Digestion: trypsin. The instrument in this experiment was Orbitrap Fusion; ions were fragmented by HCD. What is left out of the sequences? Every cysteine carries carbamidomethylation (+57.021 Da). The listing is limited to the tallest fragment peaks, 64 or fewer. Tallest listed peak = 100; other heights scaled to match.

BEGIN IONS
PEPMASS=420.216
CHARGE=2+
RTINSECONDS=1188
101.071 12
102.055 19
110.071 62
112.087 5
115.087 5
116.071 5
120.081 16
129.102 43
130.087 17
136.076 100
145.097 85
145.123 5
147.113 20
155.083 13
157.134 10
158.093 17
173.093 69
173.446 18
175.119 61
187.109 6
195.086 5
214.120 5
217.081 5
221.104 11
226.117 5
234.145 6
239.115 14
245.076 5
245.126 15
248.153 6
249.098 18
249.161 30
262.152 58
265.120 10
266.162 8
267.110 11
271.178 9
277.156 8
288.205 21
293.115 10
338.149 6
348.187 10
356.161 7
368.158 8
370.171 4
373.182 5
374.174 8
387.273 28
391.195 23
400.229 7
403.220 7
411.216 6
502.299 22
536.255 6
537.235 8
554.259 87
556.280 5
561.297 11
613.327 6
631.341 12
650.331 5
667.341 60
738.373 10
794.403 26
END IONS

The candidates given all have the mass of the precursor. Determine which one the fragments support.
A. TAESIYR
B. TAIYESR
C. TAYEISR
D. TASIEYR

Answer: B, TAIYESR. Compare the matched b and y ions: 4 for A, 7 for B, 5 for C and 4 for D.

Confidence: 99%
Assigned peaks:
| m/z | ion |
|---|---|
| 175.119 | y1 |
| 262.152 | y2 |
| 391.195 | y3 |
| 554.259 | y4 |
| 667.341 | y5 |
| 738.373 | y6 |
| 173.093 | b2 |
| 158.093 | y1-NH3 |
| 245.126 | y2-NH3 |
| 373.182 | y3-H2O |
| 537.235 | y4-NH3 |
| 155.083 | b2-H2O |
| 145.097 | a2 |
| 411.216 | prec-H2O++ |
| 217.081 | internal ES |
| 249.161 | internal IY-CO |
| 265.120 | internal YE-CO |
| 277.156 | internal IY |
| 293.115 | internal YE |
| 102.055 | immonium E |
| 112.087 | immonium R-NH3 |
| 136.076 | immonium Y |
Probably mixed in: AEHKYEDVLR, 3+, precursor 420.55. Ions: y2 288.205, b3 338.149, y3 387.273, y4 502.299, y5 631.341, y6 794.403